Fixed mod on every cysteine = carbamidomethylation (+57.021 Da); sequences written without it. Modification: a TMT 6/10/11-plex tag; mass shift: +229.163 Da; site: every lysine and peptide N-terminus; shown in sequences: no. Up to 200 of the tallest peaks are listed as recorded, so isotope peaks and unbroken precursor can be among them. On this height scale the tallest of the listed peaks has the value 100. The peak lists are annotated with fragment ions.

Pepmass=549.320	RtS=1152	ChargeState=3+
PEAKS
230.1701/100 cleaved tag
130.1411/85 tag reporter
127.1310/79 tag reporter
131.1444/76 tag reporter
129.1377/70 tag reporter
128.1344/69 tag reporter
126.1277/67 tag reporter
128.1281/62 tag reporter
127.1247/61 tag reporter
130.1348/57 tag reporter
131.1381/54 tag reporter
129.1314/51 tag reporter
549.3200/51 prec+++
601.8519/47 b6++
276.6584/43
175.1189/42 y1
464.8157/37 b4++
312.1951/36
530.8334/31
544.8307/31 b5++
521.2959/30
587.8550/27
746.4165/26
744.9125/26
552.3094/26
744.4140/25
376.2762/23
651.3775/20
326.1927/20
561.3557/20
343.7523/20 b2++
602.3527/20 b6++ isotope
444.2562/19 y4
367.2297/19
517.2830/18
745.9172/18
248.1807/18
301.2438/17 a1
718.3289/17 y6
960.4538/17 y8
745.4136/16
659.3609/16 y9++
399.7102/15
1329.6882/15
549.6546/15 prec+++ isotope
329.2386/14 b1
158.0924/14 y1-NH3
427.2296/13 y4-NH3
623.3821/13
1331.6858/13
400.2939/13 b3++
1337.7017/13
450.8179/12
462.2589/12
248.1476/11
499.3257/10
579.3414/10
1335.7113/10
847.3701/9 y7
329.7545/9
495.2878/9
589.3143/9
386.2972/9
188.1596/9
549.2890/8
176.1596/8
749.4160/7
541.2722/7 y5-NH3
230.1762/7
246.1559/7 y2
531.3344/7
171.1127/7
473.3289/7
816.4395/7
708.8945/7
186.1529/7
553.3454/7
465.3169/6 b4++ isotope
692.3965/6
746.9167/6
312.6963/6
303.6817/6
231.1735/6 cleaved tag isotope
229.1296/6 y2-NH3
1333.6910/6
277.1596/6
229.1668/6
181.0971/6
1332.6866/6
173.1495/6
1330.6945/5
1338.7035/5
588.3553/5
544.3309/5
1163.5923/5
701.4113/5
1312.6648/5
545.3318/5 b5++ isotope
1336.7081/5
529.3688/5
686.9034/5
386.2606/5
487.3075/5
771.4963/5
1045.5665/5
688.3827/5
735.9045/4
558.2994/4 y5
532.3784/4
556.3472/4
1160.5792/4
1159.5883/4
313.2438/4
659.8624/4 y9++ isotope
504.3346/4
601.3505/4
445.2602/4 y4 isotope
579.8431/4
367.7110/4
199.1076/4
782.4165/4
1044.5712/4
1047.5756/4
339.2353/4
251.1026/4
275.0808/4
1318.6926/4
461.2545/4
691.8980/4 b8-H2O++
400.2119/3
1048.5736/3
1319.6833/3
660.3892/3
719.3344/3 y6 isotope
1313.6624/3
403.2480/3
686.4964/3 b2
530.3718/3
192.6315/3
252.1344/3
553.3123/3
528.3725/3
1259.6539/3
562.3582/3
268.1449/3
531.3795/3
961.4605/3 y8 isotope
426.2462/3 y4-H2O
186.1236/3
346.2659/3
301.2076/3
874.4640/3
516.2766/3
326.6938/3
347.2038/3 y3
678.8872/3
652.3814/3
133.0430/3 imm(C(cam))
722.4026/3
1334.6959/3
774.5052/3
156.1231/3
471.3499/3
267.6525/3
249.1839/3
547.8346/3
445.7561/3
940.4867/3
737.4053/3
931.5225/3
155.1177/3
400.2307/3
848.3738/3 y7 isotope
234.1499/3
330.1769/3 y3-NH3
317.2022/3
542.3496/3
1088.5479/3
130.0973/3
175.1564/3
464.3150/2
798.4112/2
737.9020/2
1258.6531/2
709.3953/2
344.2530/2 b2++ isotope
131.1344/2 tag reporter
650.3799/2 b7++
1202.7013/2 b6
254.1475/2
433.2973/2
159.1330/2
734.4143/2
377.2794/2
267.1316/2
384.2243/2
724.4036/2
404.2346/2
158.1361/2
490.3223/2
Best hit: VKLECNPTAR, 99%
Calculated monoisotopic mass: 1644.9387 Da; Bonds covered: 9 of 9; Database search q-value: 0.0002; Source protein: Rap1 GTPase-activating protein (Rap1gap, A0A8I5ZN32); Residues: 143-152; Neutral mass: 1644.938 Da; Stretches of unproven order: none

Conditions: Species of origin: Rattus norvegicus. Experimental condition: material: whole brain. Cleaved with trypsin. Data were collected with HCD fragmentation on Orbitrap Fusion.